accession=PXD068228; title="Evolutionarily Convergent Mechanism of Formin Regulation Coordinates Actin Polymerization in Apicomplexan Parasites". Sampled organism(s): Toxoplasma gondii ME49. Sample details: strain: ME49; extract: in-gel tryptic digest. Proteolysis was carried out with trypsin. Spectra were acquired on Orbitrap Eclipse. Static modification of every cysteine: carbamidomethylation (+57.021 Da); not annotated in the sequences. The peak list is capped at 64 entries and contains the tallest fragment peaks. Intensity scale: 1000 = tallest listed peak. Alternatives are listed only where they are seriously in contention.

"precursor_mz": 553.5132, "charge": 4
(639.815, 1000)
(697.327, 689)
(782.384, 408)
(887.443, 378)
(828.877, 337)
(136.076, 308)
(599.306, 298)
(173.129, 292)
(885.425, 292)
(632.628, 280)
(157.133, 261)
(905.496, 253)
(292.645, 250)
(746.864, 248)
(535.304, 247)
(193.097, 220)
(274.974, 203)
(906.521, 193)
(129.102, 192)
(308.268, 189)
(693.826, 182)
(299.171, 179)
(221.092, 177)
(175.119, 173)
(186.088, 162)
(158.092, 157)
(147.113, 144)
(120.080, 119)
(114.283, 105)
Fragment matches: 175.119 y1, 639.815 y12^2, 697.327 y13^2, 746.864 y14^2, 782.384 y15^2, 158.092 y1-17, 885.425 y17-18^2, 186.088 int(AN), 120.080 imm F, 136.076 imm Y
First choice: M[Oxidation]YLSHAVDGSANAAEEAFRR - 0.90
Mods: oxidation on M1; Theoretical neutral mass: 2210.0175 Da; Intensity explained: 45%; Measured neutral mass: 2210.024 Da